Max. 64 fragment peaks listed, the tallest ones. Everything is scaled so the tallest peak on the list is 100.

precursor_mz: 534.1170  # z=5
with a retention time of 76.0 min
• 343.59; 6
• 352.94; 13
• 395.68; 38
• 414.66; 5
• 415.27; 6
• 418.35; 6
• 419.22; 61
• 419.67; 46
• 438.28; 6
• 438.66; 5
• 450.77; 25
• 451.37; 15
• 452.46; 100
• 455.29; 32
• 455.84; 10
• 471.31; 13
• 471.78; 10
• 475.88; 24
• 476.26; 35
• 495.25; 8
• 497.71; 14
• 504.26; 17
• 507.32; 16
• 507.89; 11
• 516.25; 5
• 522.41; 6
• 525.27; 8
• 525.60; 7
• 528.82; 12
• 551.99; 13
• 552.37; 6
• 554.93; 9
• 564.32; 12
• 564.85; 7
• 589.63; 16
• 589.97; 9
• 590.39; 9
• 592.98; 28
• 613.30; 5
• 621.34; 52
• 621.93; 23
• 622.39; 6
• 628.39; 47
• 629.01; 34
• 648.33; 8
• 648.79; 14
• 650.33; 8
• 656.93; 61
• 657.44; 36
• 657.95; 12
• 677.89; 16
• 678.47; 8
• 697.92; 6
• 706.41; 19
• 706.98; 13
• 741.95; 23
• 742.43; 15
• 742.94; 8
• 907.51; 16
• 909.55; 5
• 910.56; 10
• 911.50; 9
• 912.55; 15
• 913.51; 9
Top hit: (tmtpro)-GDK(tmtpro)FQAVANNLAAHVAK(tmtpro)
Match probability: 0.99
Source protein: Elongation factor Ts (tsf, A0A291QGI1)
Taxon: Streptomyces formicae
Observed mass: 2665.549 Da
Order taken from the database: G1-K3, A8-N9, N10-V15
Annotated peaks: y1 at 451.37, y2 at 522.41, y8²⁺ at 564.32, y10²⁺ at 656.93, y11²⁺ at 706.41, y12²⁺ at 741.95, y12³⁺ at 495.25, b3 at 909.55, b3²⁺ at 455.29, b4²⁺ at 528.82, b5²⁺ at 592.98, b6²⁺ at 628.39, b7²⁺ at 677.89, y3 or y9²⁺ at 621.34

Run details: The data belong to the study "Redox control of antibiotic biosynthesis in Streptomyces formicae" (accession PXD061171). Derived from Streptomyces formicae. Sample details: material: whole-cell biomass; medium: SFM agar; time: 5 days growth. Digestion was done with trypsin. Mass spectrometer Orbitrap Eclipse, fragmentation CID. The fragment scans are low resolution (about ±0.5 m/z).